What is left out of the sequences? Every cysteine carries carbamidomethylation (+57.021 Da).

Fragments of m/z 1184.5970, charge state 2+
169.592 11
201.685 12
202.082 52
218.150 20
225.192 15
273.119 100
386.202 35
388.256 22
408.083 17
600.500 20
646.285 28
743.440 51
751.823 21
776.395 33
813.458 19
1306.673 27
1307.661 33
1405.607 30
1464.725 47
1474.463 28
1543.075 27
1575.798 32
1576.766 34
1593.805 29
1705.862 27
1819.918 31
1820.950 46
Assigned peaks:
- 218.150: y2
- 388.256: y4
- 743.440: y7
- 1306.673: y12
- 1464.725: y14
- 1705.862: y16
- 1819.918: y17
- 202.082: b2
- 273.119: b3
- 386.202: b4
- 776.395: b7
- 646.285: b6-NH3
First choice: SNALYNLQSAFDTAENQLGLAK (confidence 99%)
PTMs: none
Molecular formula: C103H162N28O36
Calculated monoisotopic mass: 2367.1707 Da
Error: +3.7 ppm
Explained intensity: 56%
Backbone bonds with an ion: 11 of 21
Neutral mass: 2367.179 Da

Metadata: Digestion of the proteins employed trypsin. Fragmentation was carried out by HCD.